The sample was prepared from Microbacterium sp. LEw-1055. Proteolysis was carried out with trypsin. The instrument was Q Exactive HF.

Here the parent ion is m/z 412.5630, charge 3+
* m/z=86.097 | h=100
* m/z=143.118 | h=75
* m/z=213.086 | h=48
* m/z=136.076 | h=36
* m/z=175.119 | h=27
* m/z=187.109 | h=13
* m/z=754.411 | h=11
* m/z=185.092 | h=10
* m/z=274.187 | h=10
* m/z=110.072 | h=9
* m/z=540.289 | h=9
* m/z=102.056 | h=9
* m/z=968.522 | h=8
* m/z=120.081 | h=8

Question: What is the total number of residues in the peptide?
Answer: Residue count: 11.

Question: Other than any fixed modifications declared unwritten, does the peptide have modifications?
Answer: No modification to report.

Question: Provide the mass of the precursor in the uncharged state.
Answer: The expression (m/z − 1.00728) × 3 evaluates to 1234.667 Da.

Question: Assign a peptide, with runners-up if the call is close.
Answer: GLPDVTLEHVR, confident

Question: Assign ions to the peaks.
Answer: 86.10 [immonium L/I]; 143.12 [a2]; 213.09 [int(PD)]; 175.12 [y1]; 754.41 [y6]; 185.09 [int(PD-CO)]; 274.19 [y2]; 110.07 [immonium H]; 540.29 [y4]; 102.06 [immonium E]; 968.52 [y8]